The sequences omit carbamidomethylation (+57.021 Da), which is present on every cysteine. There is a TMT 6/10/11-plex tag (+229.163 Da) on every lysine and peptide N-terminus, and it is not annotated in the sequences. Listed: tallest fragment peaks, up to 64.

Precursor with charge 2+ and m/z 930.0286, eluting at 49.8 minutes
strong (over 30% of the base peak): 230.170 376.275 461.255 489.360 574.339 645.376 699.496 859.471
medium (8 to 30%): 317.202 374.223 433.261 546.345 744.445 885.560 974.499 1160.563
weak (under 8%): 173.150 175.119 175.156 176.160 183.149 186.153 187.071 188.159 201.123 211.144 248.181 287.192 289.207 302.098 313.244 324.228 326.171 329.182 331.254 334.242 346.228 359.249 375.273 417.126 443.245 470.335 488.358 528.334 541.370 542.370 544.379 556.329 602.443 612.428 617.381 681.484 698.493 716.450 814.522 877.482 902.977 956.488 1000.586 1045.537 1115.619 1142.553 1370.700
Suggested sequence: SGSLAVDN(deam)ADPILK - 0.99
Modifications: deamidation on N8; Monoisotopic mass: 1858.0453 Da; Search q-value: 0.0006; Protein: Glycogen debranching enzyme (Agl, F8VPN4); Position in protein: 876-889; Order taken from the database: none
Fragment ions: 699.496 y4; 230.170 whole tag; 376.275 y1; 645.376 b5; 489.360 y2; 461.255 b3; 859.471 b7; 574.339 b4; 974.499 b8; 546.345 a4; 744.445 b6; 1160.563 b10; 433.261 a3; 317.202 b1; 885.560 y6; 374.223 b2; 289.207 a1; 617.381 a5; 1000.586 y7; 183.149 int. PI-CO; 556.329 b4-H2O; 211.144 int. PI; 602.443 y3; 443.245 b3-H2O; 814.522 y5; 716.450 a6; 1045.537 b9; 417.126 int. DN(deam)AD; 956.488 b8-H2O; 681.484 y4-H2O; 359.249 y1-NH3; 346.228 a2; 1115.619 y8; 1142.553 b10-H2O; 324.228 int. PIL; 201.123 int. SL; 1370.700 b12; 302.098 int. DN(deam)A; 326.171 int. DPI; 329.182 int. GSLA; 187.071 int. N(deam)A

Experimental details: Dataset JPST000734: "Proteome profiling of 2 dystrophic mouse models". The sample is from Mus musculus. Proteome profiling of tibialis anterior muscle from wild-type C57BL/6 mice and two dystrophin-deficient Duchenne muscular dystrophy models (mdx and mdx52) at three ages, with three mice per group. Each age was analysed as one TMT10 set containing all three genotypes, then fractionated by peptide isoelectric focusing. The sample: strain: C57BL/6 background; material: tibialis anterior muscle; health: mixed: healthy and Duchenne muscular dystrophy models; time: 16 weeks of age; multiplexed genotypes: wild type, mdx, mdx52 (3 mice each); fraction: IEF fraction 07. The protease used was trypsin. Peptides were fragmented with HCD and the spectra were recorded on Q Exactive.